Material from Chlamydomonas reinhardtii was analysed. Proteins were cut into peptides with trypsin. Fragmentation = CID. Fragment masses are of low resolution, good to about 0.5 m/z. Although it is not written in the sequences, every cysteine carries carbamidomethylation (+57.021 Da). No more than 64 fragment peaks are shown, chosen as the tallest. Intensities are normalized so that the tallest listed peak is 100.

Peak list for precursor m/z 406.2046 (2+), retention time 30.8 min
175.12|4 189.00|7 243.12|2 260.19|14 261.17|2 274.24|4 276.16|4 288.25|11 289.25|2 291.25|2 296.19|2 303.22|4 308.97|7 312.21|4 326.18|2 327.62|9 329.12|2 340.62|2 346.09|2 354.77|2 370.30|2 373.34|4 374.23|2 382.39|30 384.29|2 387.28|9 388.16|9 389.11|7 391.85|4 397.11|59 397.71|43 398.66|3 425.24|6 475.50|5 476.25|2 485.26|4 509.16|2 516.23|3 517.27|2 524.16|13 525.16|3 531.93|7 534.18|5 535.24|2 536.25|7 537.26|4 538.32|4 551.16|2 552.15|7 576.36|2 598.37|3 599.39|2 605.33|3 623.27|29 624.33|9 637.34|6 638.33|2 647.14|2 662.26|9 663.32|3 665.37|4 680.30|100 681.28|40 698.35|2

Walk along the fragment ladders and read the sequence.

The precursor ion (m/z 406.2046, charge 2+) has a neutral mass of 810.395 Da.

From the C-terminus, the y series, with water plus one proton (19.018) as its origin:
y2 260.19: +241.17 = perhaps K/Q + L/I (order unknown)
y4 536.25: +276.06 = perhaps E + F, or E + M(+15.99), or L/I + Y (order unknown)
y5 623.27: +87.02 = S
y6 680.30: +57.03 = G
MH+ minus the last y ion: 131.10 = M

The b-ion series, read from the N-terminus, with a start of 1.007 (one proton):
b2 189.00: +187.99 = perhaps G + M, or S + T (order unknown)
b3 276.16: +87.16 = S
b5 552.15: +275.99 = perhaps E + F, or E + M(+15.99), or L/I + Y (order unknown)
b6 665.37: +113.22 = L/I
Between the last b ion and the whole peptide (MH+ - H2O): 128.02 = K/Q

The steps fix MGS[275.99]L(K/Q), where a mass stands for residues that they leave open. Read L as L or I.

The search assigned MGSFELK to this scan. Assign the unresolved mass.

Gap 275.99 -> FE (276.111)
Whole peptide: calculated 810.395 Da, measured 810.395.

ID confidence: firm, 99%
Matched peaks:
mz,ion
680.30,y6
397.11,p-H2O++
681.28,y6 iso1
623.27,y5
260.19,y2
524.16,a5
624.33,y5 iso1
662.26,y6-H2O
552.15,b5
189.00,b2
536.25,y4
534.18,b5-H2O
276.16,b3
665.37,b6
605.33,y5-H2O
243.12,y2-NH3
535.24,b5-H2O iso1